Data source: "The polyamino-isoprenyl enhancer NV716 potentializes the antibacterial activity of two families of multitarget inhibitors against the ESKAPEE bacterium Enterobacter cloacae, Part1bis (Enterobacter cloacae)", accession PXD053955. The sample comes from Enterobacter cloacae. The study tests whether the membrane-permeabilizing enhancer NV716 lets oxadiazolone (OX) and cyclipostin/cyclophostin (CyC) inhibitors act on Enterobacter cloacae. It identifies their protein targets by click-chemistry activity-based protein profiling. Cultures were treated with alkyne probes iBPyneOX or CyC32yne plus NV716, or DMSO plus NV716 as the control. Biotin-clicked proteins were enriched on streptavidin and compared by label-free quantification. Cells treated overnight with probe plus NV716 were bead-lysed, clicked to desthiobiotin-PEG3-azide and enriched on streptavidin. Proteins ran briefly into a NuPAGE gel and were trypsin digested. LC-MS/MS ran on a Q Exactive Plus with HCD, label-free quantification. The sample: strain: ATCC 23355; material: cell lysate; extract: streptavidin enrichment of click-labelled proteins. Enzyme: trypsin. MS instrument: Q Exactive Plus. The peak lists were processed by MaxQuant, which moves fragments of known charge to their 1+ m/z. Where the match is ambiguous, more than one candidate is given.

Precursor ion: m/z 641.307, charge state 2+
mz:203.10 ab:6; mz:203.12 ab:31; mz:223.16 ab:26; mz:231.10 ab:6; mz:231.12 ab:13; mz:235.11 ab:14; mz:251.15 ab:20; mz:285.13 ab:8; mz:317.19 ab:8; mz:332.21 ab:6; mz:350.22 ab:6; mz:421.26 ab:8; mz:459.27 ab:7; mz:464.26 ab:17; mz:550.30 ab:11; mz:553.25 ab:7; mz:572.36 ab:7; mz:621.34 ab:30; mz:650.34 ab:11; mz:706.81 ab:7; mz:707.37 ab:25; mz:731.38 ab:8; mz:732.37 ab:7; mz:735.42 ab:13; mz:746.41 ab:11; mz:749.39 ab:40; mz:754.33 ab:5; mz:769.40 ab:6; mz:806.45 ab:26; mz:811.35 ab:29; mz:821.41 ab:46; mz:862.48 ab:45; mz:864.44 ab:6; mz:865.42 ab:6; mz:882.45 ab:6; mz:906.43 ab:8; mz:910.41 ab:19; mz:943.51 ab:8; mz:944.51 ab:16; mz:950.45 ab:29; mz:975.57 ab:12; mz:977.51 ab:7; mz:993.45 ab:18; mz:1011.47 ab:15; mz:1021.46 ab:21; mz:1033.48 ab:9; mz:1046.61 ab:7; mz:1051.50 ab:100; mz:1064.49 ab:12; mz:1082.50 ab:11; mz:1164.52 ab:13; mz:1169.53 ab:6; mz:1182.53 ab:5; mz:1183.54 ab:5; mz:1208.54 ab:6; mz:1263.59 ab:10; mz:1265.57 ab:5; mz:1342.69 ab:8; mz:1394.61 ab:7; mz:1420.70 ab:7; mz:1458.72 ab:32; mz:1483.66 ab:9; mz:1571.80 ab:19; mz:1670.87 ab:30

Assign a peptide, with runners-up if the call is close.
#1 VMTENGWFAAR	very strong

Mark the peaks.
203.12	a2
231.12	b2
317.19	y3
464.26	y4
650.34	y5
707.37	y6
821.41	y7
950.45	y8
1033.48	y9-H2O
1051.50	y9
1164.52	y10-H2O
1182.53	y10
1183.54	y10 iso1

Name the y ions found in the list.
y3, y4, y5, y6, y7, y8, y9 and y10.

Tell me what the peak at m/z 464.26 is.
The peak at m/z 464.26 comes from y4, that is, the last 4 residues (FAAR), charge 1+.

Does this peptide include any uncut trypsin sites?
Zero missed sites.